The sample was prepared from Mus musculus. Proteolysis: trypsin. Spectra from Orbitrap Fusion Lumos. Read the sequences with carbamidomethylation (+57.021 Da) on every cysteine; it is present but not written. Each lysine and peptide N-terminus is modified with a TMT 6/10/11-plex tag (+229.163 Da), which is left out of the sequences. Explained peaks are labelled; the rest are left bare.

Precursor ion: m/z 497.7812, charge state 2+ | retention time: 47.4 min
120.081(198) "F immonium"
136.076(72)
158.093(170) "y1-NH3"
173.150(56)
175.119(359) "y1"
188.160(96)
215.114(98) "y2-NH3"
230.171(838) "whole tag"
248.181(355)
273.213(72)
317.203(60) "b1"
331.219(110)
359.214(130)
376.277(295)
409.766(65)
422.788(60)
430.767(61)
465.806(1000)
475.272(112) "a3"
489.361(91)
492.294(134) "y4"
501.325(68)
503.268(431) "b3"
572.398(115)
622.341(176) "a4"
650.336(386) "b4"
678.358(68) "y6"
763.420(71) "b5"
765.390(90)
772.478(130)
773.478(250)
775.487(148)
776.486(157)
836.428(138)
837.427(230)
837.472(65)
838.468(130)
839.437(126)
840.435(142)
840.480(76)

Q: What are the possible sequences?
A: SADFLGR 95%